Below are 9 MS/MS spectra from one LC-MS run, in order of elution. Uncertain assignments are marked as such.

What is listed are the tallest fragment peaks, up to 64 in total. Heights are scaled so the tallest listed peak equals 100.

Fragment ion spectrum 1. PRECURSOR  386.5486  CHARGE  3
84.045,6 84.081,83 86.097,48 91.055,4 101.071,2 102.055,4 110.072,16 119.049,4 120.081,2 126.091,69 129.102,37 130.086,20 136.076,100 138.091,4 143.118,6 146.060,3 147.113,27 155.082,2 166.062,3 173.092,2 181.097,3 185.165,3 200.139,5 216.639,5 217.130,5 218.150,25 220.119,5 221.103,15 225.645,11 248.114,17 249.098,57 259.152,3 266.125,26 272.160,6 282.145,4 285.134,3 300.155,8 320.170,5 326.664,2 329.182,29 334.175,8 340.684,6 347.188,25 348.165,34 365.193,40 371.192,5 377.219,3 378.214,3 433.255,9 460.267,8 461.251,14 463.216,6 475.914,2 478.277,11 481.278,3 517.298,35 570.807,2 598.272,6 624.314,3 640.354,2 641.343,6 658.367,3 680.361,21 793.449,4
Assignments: y1 at 147.113, y2 at 218.150, y4 at 517.298, y4(2+) at 259.152, y5 at 680.361, y5(2+) at 340.684, y6 at 793.449, b2 at 266.125, b3 at 365.193, b4 at 478.277, b5 at 641.343, y1-18 at 129.102, y1-17 at 130.086, y2-18 at 200.139, y3-18 at 329.182, b2-18 at 248.114, b2-17 at 249.098, b3-17 at 348.165, b4-18 at 460.267, b4-17 at 461.251, b5-17 at 624.314, a1 at 101.071, int K[Acetyl]E-28 at 272.160, int K[Acetyl]E-18 at 282.145, int K[Acetyl]E at 300.155, int YK[Acetyl] at 334.175, int K[Acetyl]EA at 371.192, int YK[Acetyl]E at 463.216, imm. E-18 at 84.045, imm. K-17 at 84.081, imm. L/I at 86.097, imm. E at 102.055, imm. H at 110.072, imm. K(ac)-17 at 126.091, imm. Y at 136.076, imm. K(ac) at 143.118
Possible identities: {"QHVLYK[Acetyl]EAK": 0.45, "QHVIYK[Acetyl]EAK": 0.45}

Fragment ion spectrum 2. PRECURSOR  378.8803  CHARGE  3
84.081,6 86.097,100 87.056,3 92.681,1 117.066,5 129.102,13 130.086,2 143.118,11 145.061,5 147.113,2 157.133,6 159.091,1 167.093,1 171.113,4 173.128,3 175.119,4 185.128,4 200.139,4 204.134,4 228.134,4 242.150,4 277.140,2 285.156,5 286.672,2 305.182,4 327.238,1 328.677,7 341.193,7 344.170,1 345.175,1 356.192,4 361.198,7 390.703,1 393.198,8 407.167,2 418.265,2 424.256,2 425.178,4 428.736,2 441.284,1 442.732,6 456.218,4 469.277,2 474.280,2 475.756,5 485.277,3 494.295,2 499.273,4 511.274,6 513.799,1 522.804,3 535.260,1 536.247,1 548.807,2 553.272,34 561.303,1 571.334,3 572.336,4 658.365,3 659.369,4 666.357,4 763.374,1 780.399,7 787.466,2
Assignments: y1 at 147.113, y2 at 341.193, y3 at 456.218, y4 at 553.272, y4(2+) at 277.140, y5 at 666.357, y6 at 780.399, y6(2+) at 390.703, y8(2+) at 475.756, y9(2+) at 511.274, b2 at 185.128, b3 at 242.150, b5 at 469.277, y1-18 at 129.102, y1-17 at 130.086, y4-18 at 535.260, y4-17 at 536.247, y6-17 at 763.374, a2 at 157.133, a5 at 441.284, int GI-28 at 143.118, int GI at 171.113, int IN-28 at 200.139, int IN at 228.134, int GIN at 285.156, int AGIN at 356.192, int PDH[Carbamidomethyl] at 407.167, imm. K-17 at 84.081, imm. L/I at 86.097, imm. N at 87.056
Possible identities: {"IAGINIPDH[Carbamidomethyl]K": 0.75}

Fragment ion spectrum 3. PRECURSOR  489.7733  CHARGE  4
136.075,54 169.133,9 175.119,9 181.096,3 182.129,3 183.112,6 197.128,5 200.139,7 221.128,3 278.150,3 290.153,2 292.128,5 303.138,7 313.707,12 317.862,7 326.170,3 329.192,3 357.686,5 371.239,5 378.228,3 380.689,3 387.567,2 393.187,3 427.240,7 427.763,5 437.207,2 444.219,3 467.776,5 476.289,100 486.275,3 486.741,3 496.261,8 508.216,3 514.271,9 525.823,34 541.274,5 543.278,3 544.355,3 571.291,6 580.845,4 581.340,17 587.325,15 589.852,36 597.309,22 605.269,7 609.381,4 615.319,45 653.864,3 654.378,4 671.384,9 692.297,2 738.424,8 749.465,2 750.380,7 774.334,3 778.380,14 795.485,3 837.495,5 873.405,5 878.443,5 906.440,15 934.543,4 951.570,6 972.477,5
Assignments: y1 at 175.119, y3 at 371.239, y5(2+) at 313.707, y6(2+) at 378.228, y7(2+) at 427.763, y8 at 951.570, y8(2+) at 476.289, y8(3+) at 317.862, y9(2+) at 525.823, y10(2+) at 589.852, y11(2+) at 671.384, b4 at 427.240, b5 at 514.271, b6 at 615.319, b7 at 778.380, b8 at 906.440, y5-17 at 609.381, y6-17 at 738.424, y7-17 at 837.495, y8-17 at 934.543, y8-17(2+) at 467.776, y10-18(2+) at 580.845, y10-17(2+) at 581.340, b5-18 at 496.261, b6-18 at 597.309, b7-18(2+) at 380.689, a5 at 486.275, a6 at 587.325, a8 at 878.443, int VP-28 at 169.133, int VP at 197.128, int YQ at 292.128, int PVE at 326.170, imm. Y at 136.075
Possible identities: {"[Carbamidomethyl]-RVGGSTYQVPVEVRPVR": 0.70}

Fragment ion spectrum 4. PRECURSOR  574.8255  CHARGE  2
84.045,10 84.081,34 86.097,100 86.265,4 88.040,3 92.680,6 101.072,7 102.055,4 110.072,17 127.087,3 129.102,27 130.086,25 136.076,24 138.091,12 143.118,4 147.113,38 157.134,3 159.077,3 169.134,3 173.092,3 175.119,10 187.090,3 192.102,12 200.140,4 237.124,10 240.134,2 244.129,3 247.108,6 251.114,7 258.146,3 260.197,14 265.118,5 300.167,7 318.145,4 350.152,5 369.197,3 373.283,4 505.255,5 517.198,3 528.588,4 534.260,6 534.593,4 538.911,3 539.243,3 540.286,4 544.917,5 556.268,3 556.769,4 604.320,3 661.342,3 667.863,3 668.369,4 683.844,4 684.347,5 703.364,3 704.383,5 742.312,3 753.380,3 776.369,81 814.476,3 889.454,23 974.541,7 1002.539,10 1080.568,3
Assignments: y1 at 147.113, y2 at 260.197, y3 at 373.283, b4 at 505.255, b5 at 604.320, b6 at 661.342, b7 at 776.369, b8 at 889.454, b9 at 1002.539, y1-18 at 129.102, y1-17 at 130.086, a9 at 974.541, imm. K-17 at 84.081, imm. L/I at 86.097, imm. D at 88.040, imm. Y at 136.076
Possible identities: {"[Carbamidomethyl]-RYAGVGDIIK": 0.50}

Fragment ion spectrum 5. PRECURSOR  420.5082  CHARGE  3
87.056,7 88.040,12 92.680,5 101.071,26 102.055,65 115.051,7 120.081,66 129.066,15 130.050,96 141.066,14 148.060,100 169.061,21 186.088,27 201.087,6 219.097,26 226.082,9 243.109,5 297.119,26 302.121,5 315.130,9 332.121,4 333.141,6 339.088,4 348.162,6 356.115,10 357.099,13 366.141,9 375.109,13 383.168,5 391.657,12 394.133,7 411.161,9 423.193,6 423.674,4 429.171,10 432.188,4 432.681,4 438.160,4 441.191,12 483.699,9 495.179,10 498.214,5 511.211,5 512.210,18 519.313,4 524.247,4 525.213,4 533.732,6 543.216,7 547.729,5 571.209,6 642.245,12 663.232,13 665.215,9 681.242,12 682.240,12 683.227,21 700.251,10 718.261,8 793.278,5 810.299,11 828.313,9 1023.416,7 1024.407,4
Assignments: y1 at 148.060, y2 at 219.097, y4 at 333.141, y7 at 718.261, b3 at 315.130, b4 at 429.171, b6 at 681.242, b7 at 828.313, y1-18 at 130.050, y2-18 at 201.087, y7-18 at 700.251, b2-18 at 169.061, b3-18 at 297.119, b4-18 at 411.161, b5-18 at 524.247, b6-18 at 663.232, b7-18 at 810.299, b10-18 at 1023.416, a1 at 102.055, int GG at 115.051, int GA at 129.066, int GQ at 186.088, int QN at 243.109, int QNLD[Cation:Al] at 495.179, imm. N at 87.056, imm. Q at 101.071, imm. F at 120.081
Possible identities: {"EGQNLDFVGGAE plus an aluminium ion in place of three protons (+23.958 Da), site not determined": 0.90}

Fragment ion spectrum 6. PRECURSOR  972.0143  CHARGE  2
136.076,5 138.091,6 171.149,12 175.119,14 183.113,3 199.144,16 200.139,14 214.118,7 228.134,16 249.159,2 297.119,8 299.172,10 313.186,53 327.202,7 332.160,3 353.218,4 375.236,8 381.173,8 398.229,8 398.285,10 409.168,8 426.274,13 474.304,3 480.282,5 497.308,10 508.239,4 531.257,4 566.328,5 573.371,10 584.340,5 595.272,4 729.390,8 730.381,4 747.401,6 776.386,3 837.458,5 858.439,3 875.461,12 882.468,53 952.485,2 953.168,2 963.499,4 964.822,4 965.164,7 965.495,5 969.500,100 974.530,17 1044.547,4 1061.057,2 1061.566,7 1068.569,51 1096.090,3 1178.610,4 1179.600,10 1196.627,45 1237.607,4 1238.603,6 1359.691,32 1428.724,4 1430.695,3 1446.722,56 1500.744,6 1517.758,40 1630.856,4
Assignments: y1 at 175.119, y3 at 375.236, y4 at 474.304, y5 at 573.371, y8 at 882.468, y9 at 969.500, y10 at 1068.569, y11 at 1196.627, y12 at 1359.691, y13 at 1446.722, y14 at 1517.758, y15 at 1630.856, b2 at 199.144, b3 at 313.186, b4 at 426.274, b5 at 497.308, b6 at 584.340, b7 at 747.401, b8 at 875.461, b9 at 974.530, b10 at 1061.566, y11-18 at 1178.610, y11-17 at 1179.600, y13-18 at 1428.724, y14-17 at 1500.744, b5-17 at 480.282, b6-18 at 566.328, b7-18 at 729.390, b7-17 at 730.381, b8-17 at 858.439, b12-17 at 1238.603, a2 at 171.149, prec-17(2+) at 963.499, int NI-28 at 200.139, int VN at 214.118, int NI at 228.134, int NIA at 299.172, int VNI at 327.202, int PN[Ammonia-loss]DV at 409.168, int PN[Ammonia-loss]DVV at 508.239, int PN[Ammonia-loss]DVVS at 595.272, imm. Y at 136.076
Possible identities: {"VVNIASYQVSPN[Ammonia-loss]DVVSIR": 0.70}

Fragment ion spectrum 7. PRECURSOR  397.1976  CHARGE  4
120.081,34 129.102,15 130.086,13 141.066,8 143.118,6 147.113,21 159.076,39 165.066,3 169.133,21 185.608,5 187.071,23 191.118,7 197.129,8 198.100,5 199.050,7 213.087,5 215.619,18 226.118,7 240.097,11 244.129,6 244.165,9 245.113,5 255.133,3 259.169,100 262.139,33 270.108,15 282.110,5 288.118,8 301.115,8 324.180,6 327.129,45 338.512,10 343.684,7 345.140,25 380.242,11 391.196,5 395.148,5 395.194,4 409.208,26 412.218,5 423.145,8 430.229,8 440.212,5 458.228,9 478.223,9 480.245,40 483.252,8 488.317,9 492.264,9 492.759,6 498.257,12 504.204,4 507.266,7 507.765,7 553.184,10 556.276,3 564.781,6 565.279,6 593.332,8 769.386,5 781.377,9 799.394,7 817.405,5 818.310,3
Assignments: nothing assigned
Possible identities: no peptide assigned

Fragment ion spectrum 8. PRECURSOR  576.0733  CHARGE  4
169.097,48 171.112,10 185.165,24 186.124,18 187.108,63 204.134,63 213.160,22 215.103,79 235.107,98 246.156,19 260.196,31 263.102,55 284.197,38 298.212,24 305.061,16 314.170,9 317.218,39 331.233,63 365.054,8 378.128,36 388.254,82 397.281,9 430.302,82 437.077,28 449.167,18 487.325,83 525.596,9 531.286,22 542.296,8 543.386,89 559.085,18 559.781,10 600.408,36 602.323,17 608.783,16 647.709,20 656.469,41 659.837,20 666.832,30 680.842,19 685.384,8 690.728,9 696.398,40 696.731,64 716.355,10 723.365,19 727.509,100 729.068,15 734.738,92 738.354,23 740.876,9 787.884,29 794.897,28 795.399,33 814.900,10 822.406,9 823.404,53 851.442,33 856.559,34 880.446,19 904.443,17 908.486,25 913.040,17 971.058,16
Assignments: y2 at 260.196, y3 at 331.233, y4 at 430.302, y5 at 543.386, y6 at 656.469, y7 at 727.509, y8 at 856.559, y16(2+) at 913.040, y18(3+) at 696.398, y19(3+) at 734.738, b2 at 215.103, b8 at 904.443, b11(2+) at 666.832, b12(2+) at 723.365, b13(2+) at 787.884, b13(3+) at 525.596, b14(2+) at 823.404, b14-17(2+) at 814.900, a2 at 187.108, int VA at 171.112, int LV-28 at 185.165, int LV at 213.160, int DF-28 at 235.107, int DF at 263.102, int LVA at 284.197, int ALL at 298.212, int LEA at 314.170, int DFD at 378.128, int ALLV at 397.281, int DFDA at 449.167, int LK[Carbamidomethyl]EN at 542.296, y18(3+)+i at 696.731
Possible identities: {"VDFDADKLK[Carbamidomethyl]ENLEALLVALK": 0.35, "VDFDADKLKE[Carbamidomethyl]NLEALLVALK": 0.20, "VDFDADK[Carbamidomethyl]LKENLEALLVALK": 0.10, "VDFDAD[Carbamidomethyl]KLKENLEALLVALK": 0.05}

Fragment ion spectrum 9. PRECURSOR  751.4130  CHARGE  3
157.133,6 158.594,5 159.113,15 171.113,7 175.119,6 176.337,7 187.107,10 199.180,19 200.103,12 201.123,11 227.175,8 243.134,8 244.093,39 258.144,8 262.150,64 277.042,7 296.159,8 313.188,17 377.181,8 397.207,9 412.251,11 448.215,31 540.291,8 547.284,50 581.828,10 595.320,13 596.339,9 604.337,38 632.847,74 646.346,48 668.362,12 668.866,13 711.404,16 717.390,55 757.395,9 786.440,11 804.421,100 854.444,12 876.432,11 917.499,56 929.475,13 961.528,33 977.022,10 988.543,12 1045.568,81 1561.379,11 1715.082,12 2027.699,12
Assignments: y1 at 175.119, y2 at 262.150, y3 at 377.181, y4 at 448.215, y5 at 547.284, y6 at 646.346, y7 at 717.390, y8 at 804.421, y9 at 917.499, y10 at 988.543, y11 at 1045.568, b2 at 200.103, b3 at 313.188, b4 at 412.251, b7 at 711.404, b12(2+) at 604.337, b13(2+) at 632.847, b14(2+) at 668.362, y20-18(2+) at 961.528, b3-17 at 296.159, int VS-28 at 159.113, int VA at 171.113, int VS at 187.107, int LS at 201.123, int SAV at 258.144, int VSE[Dehydrated]V at 397.207, b14(2+)+i at 668.866
Possible identities: {"QAIVAEVSE[Dehydrated]VAKGALSAVVADSR": 0.45, "QAIVAEVS[Dehydrated]EVAKGALSAVVADSR": 0.30}

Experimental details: The sample: method: data-dependent acquisition. The digesting enzyme was trypsin. Fragmentation used: HCD.